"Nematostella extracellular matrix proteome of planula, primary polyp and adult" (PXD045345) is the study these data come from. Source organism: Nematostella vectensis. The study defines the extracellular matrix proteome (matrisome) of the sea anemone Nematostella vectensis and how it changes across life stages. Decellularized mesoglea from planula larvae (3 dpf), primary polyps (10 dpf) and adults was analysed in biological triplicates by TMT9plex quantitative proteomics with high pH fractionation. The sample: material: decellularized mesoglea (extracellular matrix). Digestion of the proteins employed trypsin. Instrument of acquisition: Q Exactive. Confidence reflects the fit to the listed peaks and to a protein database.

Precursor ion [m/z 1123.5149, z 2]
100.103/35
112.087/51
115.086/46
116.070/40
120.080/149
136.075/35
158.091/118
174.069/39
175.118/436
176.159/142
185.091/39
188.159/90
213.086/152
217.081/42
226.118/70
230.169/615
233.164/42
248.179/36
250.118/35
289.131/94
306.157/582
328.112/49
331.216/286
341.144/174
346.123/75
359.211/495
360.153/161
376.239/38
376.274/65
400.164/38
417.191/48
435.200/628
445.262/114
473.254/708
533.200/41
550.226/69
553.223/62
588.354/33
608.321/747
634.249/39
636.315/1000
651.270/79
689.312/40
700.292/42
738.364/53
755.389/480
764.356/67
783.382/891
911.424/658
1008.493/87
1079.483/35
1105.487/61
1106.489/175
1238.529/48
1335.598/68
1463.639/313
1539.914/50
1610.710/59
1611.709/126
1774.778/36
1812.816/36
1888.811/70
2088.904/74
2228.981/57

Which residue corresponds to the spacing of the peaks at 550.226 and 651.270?
Difference 101.044, in line with threonine (T) (residue mass 101.048).

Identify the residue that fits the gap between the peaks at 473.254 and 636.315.
They sit 163.061 apart, and that matches tyrosine (Y) (residue mass 163.063).

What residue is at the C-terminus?
Arginine [R].

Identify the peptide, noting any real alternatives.
(tmt)-ENYFPQDPDFITDEMR - 99%

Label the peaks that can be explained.
112.09  immonium R-17
120.08  immonium F
136.08  immonium Y
158.09  y1-17
175.12  y1
185.09  internal DP-28
213.09  internal DP
217.08  internal TD
226.12  internal PQ
230.17  intact tag
289.13  y2-17
306.16  y2
328.11  internal DPD
331.22  a1
341.14  internal PQD
346.12  internal TDE
359.21  b1
360.15  internal PDF
417.19  y3-18
435.20  y3
445.26  a2
473.25  b2
533.20  y4-17
550.23  y4
553.22  internal PQDPD
608.32  a3
634.25  y5-17
636.32  b3
651.27  y5
689.31  internal PDFITD
700.29  internal PQDPDF
755.39  a4
764.36  y6
783.38  b4
911.42  y7
1008.49  b6
1105.49  y9-18
1106.49  b7-17
1238.53  y10
1335.60  b9
1463.64  y12
1610.71  y13

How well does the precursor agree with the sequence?
Calculated m/z: 1123.5173; error: -2.1 ppm.

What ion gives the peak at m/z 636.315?
What appears at m/z 636.315 is b3, namely the first 3 residues (ENY), charge 1+.

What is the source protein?
Uncharacterized protein (NEMVEDRAFT_v1g70014, A7S7J7), residues 30 to 45.